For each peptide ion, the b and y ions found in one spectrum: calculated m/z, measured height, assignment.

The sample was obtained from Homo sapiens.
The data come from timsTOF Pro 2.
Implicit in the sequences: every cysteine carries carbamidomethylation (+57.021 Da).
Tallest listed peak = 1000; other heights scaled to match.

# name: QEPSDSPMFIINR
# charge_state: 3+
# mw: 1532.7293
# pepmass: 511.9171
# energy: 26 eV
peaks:
mz[402.2459]=597 "y3",mz[442.1932]=520 "b4",mz[445.7495]=1000 "y7^2",mz[515.3300]=403 "y4",
mz[638.8214]=682 "y11^2",mz[644.2522]=520 "b6",mz[662.3984]=845 "y5",mz[741.3050]=582 "b7",
mz[793.4389]=713 "y6",mz[872.3455]=465 "b8",mz[890.4917]=310 "y7",mz[1179.5826]=209 "y10"

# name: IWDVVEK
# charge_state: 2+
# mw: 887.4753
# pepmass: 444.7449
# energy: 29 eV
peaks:
mz[276.1554]=288 "y2",mz[300.1707]=118 "b2",mz[375.2238]=717 "y3",mz[415.1976]=236 "b3",
mz[474.2922]=335 "y4",mz[514.2660]=127 "b4",mz[589.3192]=896 "y5",mz[775.3985]=1000 "y6"

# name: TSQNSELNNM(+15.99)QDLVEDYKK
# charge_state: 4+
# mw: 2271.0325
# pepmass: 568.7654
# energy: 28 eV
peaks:
mz[505.2637]=1000 "y8^2",mz[518.2205]=474 "b5",mz[553.2980]=485 "y4",mz[569.2930]=649 "y9^2",
mz[642.8107]=825 "y10^2",mz[647.2631]=587 "b6",mz[682.3406]=784 "y5",mz[699.8321]=660 "y11^2",
mz[756.8536]=784 "y12^2",mz[760.3472]=526 "b7",mz[781.4091]=103 "y6",mz[813.3956]=825 "y13^2",
mz[894.4931]=258 "y7",mz[988.4330]=608 "b9",mz[1009.5201]=722 "y8",mz[1137.5786]=330 "y9"

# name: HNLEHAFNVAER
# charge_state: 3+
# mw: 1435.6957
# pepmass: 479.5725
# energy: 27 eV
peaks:
mz[252.1091]=266 "b2",mz[294.6586]=260 "y5^2",mz[304.1616]=349 "y2",mz[316.1510]=491 "b5^2",
mz[351.6695]=408 "b6^2",mz[365.1932]=237 "b3",mz[375.1987]=615 "y3",mz[425.2037]=527 "b7^2",
mz[472.2408]=533 "y8^2",mz[474.2671]=728 "y4",mz[482.2252]=562 "b8^2",mz[494.2358]=858 "b4",
mz[536.7621]=266 "y9^2",mz[567.2780]=391 "b10^2",mz[588.3100]=698 "y5",mz[593.3042]=379 "y10^2",
mz[631.2947]=83 "b5",mz[650.3256]=65 "y11^2",mz[702.3318]=331 "b6",mz[735.3784]=1000 "y6",
mz[806.4155]=509 "y7",mz[849.4002]=166 "b7",mz[943.4744]=160 "y8",mz[963.4431]=65 "b8",
mz[1072.5171]=65 "y9"

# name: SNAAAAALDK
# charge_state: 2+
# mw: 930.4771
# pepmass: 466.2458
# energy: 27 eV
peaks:
mz[273.1194]=291 "b3",mz[375.2238]=369 "y3",mz[415.1936]=312 "b5",mz[446.2609]=369 "y4",
mz[486.2307]=201 "b6",mz[517.2980]=361 "y5",mz[588.3351]=795 "y6",mz[659.3723]=869 "y7",
mz[670.3519]=152 "b8",mz[730.4094]=1000 "y8",mz[785.3788]=201 "b9",mz[844.4523]=184 "y9"

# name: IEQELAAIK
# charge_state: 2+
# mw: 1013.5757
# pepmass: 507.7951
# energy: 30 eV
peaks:
mz[331.2340]=194 "y3",mz[402.2711]=926 "y4",mz[500.2351]=676 "b4",mz[515.3552]=796 "y5",
mz[644.3978]=333 "y6",mz[755.3934]=519 "b7",mz[772.4564]=824 "y7",mz[901.4989]=1000 "y8"

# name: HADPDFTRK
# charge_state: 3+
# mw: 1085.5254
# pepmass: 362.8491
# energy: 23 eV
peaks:
mz[209.1033]=486 "b2",mz[276.1686]=411 "y4^2",mz[303.2139]=505 "y2",mz[324.1302]=664 "b3",
mz[382.2085]=981 "y6^2",mz[404.2616]=439 "y3",mz[421.1830]=570 "b4",mz[439.7220]=691 "y7^2",
mz[536.2100]=589 "b5",mz[551.3300]=1000 "y4",mz[666.3569]=365 "y5",mz[763.4097]=448 "y6"

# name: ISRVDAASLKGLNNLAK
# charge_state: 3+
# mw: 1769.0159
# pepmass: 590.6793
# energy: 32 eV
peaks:
mz[218.1499]=108 "y2",mz[286.1635]=99 "b5^2",mz[321.6821]=15 "b6^2",mz[331.2340]=155 "y3",
mz[357.2007]=107 "b7^2",mz[357.2245]=143 "b3",mz[400.7167]=137 "b8^2",mz[429.2638]=146 "y8^2",
mz[445.2769]=134 "y4",mz[456.2929]=88 "b4",mz[457.2587]=16 "b9^2",mz[485.8058]=207 "y9^2",
mz[521.3062]=102 "b10^2",mz[529.3218]=54 "y10^2",mz[549.8170]=104 "b11^2",mz[559.3198]=85 "y5",
mz[564.8404]=124 "y11^2",mz[571.3198]=380 "b5",mz[600.3589]=67 "y12^2",mz[606.3589]=149 "b12^2",
mz[642.3569]=407 "b6",mz[657.8724]=147 "y13^2",mz[663.3804]=304 "b13^2",mz[672.4039]=252 "y6",
mz[707.4066]=238 "y14^2",mz[713.3940]=645 "b7",mz[720.4019]=495 "b14^2",mz[729.4254]=1000 "y7",
mz[776.9439]=305 "b15^2",mz[785.4572]=93 "y15^2",mz[800.4261]=200 "b8",mz[812.4625]=169 "b16^2",
mz[828.9732]=104 "y16^2",mz[857.5203]=534 "y8",mz[913.5101]=752 "b9",mz[970.6044]=139 "y9",
mz[1041.6051]=72 "b10",mz[1057.6365]=93 "y10",mz[1098.6266]=47 "b11",mz[1128.6736]=136 "y11",
mz[1199.7107]=32 "y12",mz[1211.7107]=61 "b12",mz[1314.7375]=36 "y13",mz[1325.7535]=104 "b13"

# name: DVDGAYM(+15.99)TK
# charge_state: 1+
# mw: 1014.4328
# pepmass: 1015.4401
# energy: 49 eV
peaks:
mz[395.1959]=604 "y3",mz[458.1881]=275 "b5",mz[558.2592]=791 "y4",mz[621.2515]=561 "b6",
mz[629.2963]=308 "y5",mz[686.3178]=736 "y6",mz[768.2869]=604 "b7",mz[801.3447]=561 "y7",
mz[869.3345]=561 "b8",mz[900.4131]=1000 "y8"

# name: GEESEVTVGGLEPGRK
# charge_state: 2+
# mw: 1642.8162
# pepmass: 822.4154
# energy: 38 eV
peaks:
mz[457.2881]=1000 "y4",mz[532.1885]=406 "b5",mz[586.3307]=203 "y5",mz[631.2570]=271 "b6",
mz[699.4148]=241 "y6",mz[732.3046]=511 "b7",mz[756.4363]=346 "y7",mz[813.4577]=631 "y8",
mz[831.3730]=361 "b8",mz[888.3945]=631 "b9",mz[912.5261]=398 "y9",mz[1013.5738]=737 "y10",
mz[1112.6422]=263 "y11",mz[1241.6848]=361 "y12"

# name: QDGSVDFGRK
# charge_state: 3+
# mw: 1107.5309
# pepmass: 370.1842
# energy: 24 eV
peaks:
mz[360.2354]=658 "y3",mz[388.1463]=633 "b4",mz[433.2299]=1000 "y8^2",mz[490.7434]=1000 "y9^2",
mz[507.3038]=506 "y4",mz[622.3307]=583 "y5",mz[721.3992]=329 "y6"

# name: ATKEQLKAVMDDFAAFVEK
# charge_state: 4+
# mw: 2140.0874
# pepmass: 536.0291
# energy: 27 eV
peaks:
mz[276.1554]=487 "y2",mz[375.2238]=1000 "y3",mz[522.2922]=795 "y4",mz[550.8102]=1000 "b10^2",
mz[558.2882]=654 "b5",mz[593.3293]=820 "y5",mz[608.3237]=820 "b11^2",mz[664.3665]=795 "y6",
mz[665.8372]=885 "b12^2",mz[671.3723]=769 "b6",mz[739.3714]=846 "b13^2",mz[799.4672]=846 "b7",
mz[811.4349]=577 "y7",mz[870.5043]=128 "b8",mz[1100.6133]=128 "b10",mz[1215.6401]=539 "b11",
mz[1330.6671]=308 "b12"

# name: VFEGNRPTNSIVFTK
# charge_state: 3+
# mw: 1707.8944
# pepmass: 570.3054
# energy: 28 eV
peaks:
mz[247.1441]=182 "b2",mz[248.1605]=28 "y2",mz[376.1867]=109 "b3",mz[395.2289]=248 "y3",
mz[494.2973]=177 "y4",mz[551.7675]=195 "b10^2",mz[581.8326]=25 "y10^2",mz[607.3813]=78 "y5",
mz[608.3094]=144 "b11^2",mz[638.8541]=205 "y11^2",mz[657.8437]=106 "b12^2",mz[667.3647]=891 "y12^2",
mz[694.4134]=203 "y6",mz[703.3522]=137 "b6",mz[731.8860]=739 "y13^2",mz[805.4203]=1000 "y14^2",
mz[808.4564]=116 "y7",mz[1006.5568]=160 "y9",mz[1015.4955]=63 "b9",mz[1215.6117]=205 "b11"

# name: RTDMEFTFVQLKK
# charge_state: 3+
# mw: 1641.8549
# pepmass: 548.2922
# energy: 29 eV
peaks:
mz[275.2078]=360 "y2",mz[373.1830]=323 "b3",mz[388.2918]=285 "y3",mz[432.2711]=586 "y7^2",
mz[504.2235]=349 "b4",mz[516.3504]=468 "y4",mz[615.4188]=344 "y5",mz[633.2661]=1000 "b5",
mz[762.4872]=559 "y6",mz[780.3345]=419 "b6",mz[863.5349]=285 "y7",mz[881.3822]=581 "b7",
mz[1010.6033]=226 "y8",mz[1028.4506]=231 "b8",mz[1127.5190]=242 "b9",mz[1139.6459]=436 "y9"